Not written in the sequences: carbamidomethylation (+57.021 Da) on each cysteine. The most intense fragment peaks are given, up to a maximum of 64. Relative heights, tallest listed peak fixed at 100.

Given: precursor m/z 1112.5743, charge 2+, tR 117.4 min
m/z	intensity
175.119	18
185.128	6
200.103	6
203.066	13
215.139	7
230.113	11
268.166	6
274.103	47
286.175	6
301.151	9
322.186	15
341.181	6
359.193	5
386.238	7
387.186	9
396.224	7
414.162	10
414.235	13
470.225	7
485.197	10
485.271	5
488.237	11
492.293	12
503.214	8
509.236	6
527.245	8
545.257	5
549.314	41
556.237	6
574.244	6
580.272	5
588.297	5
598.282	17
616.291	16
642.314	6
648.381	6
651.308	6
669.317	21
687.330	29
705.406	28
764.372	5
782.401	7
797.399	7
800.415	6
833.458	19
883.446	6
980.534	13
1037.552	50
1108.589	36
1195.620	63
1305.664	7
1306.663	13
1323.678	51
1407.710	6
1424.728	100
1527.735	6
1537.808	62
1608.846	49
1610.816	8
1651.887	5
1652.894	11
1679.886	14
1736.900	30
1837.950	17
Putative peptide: SDALTGAALTQSAGFQGVGGIFR [99%]
Mods: none; Elemental formula: C97H154N28O32; Calculated monoisotopic mass: 2223.1284 Da; Explained intensity: 88%; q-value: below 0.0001; From protein: Leucine-binding protein domain-containing protein (SPO0398, Q5LWE4); Location: 333-355; Taxon: Ruegeria pomeroyi; Residues the ladder does not order: S1-D2, G20-I21
Assignments: 175.119 y1, 185.128 internal AL, 200.103 internal GAA, 203.066 b2, 215.139 internal LT, 230.113 internal TQ, 268.166 internal ALT-H2O, 274.103 b3, 286.175 internal ALT, 301.151 internal TGAA, 322.186 y2, 359.193 a4, 387.186 b4, 414.235 internal ALTQ, 470.225 b5-H2O, 488.237 b5, 492.293 y4, 527.245 b6-H2O, 545.257 b6, 549.314 y5, 588.297 a7, 598.282 b7-H2O, 616.291 b7, 648.381 y6, 669.317 b8-H2O, 687.330 b8, 705.406 y7, 782.401 b9-H2O, 800.415 b9, 833.458 y8, 883.446 b10-H2O, 980.534 y9, 1037.552 y10, 1108.589 y11, 1195.620 y12, 1305.664 y13-H2O, 1306.663 y13-NH3, 1323.678 y13, 1407.710 y14-NH3, 1424.728 y14, 1537.808 y15, 1608.846 y16, 1679.886 y17, 1736.900 y18, 1837.950 y19

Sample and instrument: Species in the dataset: Alteromonas macleodii and Ruegeria pomeroyi DSS-3. Experimental condition: strain: DSS-3; material: cells; medium: glucose + acetate. Enzyme: trypsin. Data were collected on Orbitrap Fusion.